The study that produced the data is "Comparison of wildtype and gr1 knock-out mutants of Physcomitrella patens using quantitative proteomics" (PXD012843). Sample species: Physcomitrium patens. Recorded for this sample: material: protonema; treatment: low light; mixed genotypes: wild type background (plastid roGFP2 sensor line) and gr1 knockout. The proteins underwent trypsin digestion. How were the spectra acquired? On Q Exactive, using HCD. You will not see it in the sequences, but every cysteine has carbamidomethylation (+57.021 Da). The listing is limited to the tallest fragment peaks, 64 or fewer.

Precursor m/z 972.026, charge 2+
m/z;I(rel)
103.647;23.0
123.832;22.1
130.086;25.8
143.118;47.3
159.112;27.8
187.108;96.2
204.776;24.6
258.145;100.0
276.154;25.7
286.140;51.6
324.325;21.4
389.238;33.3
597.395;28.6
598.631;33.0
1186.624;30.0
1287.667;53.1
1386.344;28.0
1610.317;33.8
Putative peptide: SVALDGLTEQQIDALLEK
Estimated confidence: good, 90%
Mods: none | Molecular formula: C84H143N21O31 | Theoretical neutral mass: 1942.0259 Da | Matched intensity: 63%
Annotation:
276.154  y2
389.238  y3
1186.624  y10
1287.667  y11
187.108  b2
258.145  b3
130.086  y1-NH3
159.112  a2
286.140  int. LDG